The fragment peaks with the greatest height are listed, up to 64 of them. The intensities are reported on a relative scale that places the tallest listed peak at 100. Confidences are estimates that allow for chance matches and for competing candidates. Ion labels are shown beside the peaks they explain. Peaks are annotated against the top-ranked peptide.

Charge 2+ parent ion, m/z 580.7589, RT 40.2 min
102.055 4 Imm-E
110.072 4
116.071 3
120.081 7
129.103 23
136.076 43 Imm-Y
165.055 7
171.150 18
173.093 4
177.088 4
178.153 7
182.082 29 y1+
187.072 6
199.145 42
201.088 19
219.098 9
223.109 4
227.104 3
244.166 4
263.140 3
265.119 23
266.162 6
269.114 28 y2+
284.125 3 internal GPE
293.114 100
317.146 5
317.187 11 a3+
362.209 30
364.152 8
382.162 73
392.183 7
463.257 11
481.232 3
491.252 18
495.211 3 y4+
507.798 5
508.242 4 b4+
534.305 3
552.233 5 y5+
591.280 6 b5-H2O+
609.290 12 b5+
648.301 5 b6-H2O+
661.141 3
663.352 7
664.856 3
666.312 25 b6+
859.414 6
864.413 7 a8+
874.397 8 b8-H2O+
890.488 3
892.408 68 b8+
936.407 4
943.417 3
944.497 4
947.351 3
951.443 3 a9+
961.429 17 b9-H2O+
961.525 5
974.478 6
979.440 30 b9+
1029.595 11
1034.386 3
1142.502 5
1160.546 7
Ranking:
1. KTDYTGPESY - 99%
PTMs: none; Molecular formula: C51H73N11O20; Monoisotopic mass: 1159.5033 Da; Mass error: -0.1 ppm; Share of listed intensity explained: 37%; Backbone bonds with an ion: 5 of 9; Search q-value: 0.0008; Protein match: Inositol 1,4,5-trisphosphate-gated calcium channel ITPR3 (ITPR3, Q14573); Position in protein: 2580-2589; Organism: Homo sapiens

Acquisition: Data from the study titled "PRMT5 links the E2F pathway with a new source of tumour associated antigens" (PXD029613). The sample was obtained from Homo sapiens. HLA class I complexes immunoprecipitated with W6/32 antibody, eluted with acetic acid, peptides separated on ProSwift RP-1S into two pooled fractions (even/odd), label-free, Orbitrap Fusion Lumos. Conditions of this sample: strain: HCT116; material: colon cancer cells. No protease step here; the peptides were measured undigested. Acquisition instrument: Orbitrap Fusion Lumos.